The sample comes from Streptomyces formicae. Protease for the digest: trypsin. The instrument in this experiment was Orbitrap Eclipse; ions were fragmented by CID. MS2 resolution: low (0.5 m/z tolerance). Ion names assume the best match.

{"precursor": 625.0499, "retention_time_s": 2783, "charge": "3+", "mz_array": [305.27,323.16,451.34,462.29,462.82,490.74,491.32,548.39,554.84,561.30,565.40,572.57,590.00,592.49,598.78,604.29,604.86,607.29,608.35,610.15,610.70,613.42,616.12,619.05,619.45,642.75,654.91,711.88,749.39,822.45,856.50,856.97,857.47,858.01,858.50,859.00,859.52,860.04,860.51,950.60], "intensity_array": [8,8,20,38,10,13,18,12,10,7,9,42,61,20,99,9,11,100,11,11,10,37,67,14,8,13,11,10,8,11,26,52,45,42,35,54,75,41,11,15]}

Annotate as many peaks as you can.
y1: 451.34
b3^2: 462.29
b4^2: 490.74
y2-NH3: 548.39
b5^2: 554.84
y2: 565.40
b6^2: 598.78
parent-H2O^3: 619.05
b7^2: 654.91
b8^2: 711.88
y8^2: 749.39
y6: 950.60

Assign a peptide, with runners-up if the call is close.
#1 (tmtpro)-AK(tmtpro)DGQSLNK(tmtpro) [confident, 99%]

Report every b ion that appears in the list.
b3, b4, b5, b6, b7 and b8.